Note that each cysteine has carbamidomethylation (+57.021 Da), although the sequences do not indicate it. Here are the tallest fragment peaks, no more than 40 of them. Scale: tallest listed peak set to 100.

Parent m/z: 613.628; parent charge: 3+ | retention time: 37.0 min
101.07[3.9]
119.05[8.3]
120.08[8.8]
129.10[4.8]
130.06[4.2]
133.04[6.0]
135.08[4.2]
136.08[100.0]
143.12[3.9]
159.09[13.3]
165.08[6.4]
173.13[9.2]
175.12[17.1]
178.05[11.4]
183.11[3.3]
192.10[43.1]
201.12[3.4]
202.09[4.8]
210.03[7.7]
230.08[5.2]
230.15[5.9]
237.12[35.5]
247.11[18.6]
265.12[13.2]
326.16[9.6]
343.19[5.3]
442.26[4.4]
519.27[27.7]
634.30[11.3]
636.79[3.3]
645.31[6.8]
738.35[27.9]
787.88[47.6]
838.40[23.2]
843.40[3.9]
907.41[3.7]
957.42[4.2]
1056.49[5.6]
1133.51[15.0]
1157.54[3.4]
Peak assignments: 133.04 imm C(cam); 136.08 imm Y; 159.09 imm W; 173.13 internal TV-CO; 175.12 y1; 183.11 internal TV-H2O; 201.12 internal TV; 237.12 a2; 247.11 b2-H2O; 265.12 b2; 343.19 internal WR; 442.26 internal VWR; 519.27 y4; 634.30 y5; 636.79 y10-NH3²⁺; 645.31 y10²⁺; 738.35 y11²⁺; 787.88 y12²⁺; 838.40 y13²⁺; 907.41 y7; 1133.51 y9
Best match: YTVWRPECIDACLR
Certainty: 0.99
Mods: only the fixed ones
Chemical formula: C80H123N23O23S2
Intensity explained: 73%
Measured neutral mass: 1837.862 Da
Order not fixed by the main ion series: P6-E7, C8-I9, A11-L13

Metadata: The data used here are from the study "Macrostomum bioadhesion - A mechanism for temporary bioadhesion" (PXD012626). The sample material stems from Macrostomum lignano. Sample details: strain: DV1; material: adhesive footprints. The proteins had been digested by trypsin. The instrument was Q Exactive, and the fragmentation method was HCD.